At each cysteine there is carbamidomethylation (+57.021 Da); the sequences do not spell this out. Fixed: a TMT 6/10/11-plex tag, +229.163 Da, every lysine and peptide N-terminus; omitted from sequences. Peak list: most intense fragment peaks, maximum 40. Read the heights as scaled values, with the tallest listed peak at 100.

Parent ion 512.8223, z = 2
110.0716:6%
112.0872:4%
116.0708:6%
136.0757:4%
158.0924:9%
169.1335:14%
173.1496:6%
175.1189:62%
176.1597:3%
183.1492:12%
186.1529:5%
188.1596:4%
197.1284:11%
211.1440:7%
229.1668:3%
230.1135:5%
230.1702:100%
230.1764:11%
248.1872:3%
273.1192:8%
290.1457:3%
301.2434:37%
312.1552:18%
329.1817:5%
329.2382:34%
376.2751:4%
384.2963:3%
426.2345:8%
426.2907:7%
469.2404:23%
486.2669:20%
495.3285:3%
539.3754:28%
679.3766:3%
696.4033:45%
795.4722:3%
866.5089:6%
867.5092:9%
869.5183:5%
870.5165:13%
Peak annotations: y1 +R = 175.1189, y2 +D = 290.1457, y4 +PV = 486.2669, y6 +PI = 696.4033, b1 +V = 329.2382, b2 +P = 426.2907, b3 +I = 539.3754, y1-NH3 = 158.0924, y2-NH3 = 273.1192, y4-NH3 = 469.2404, y6-NH3 = 679.3766, a1 = 301.2434, internal PV-CO = 169.1335, internal PI-CO = 183.1492, internal PV = 197.1284, internal PI = 211.1440, internal PVD = 312.1552, imm(R-NH3) = 112.0872, tag ion = 230.1702
Best hit: VPIPVDR
ID confidence: 99%
Molecular formula: C44[13C]4H82N11[15N]O12; Share of listed intensity explained: 80%; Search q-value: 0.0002; Protein: Glycerol-3-phosphate dehydrogenase, mitochondrial (GPD2, P43304); Protein positions: 716-722; Taxon: Homo sapiens; Measured neutral mass: 1023.630 Da; Residues the ladder does not order: P4-V5

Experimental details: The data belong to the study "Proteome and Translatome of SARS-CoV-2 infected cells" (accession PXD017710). The sample was taken from Homo sapiens. Recorded for this sample: run type: fraction series; material: cells; fraction: 4. The digestion used trypsin. How were the spectra acquired? On Q Exactive HF, using HCD.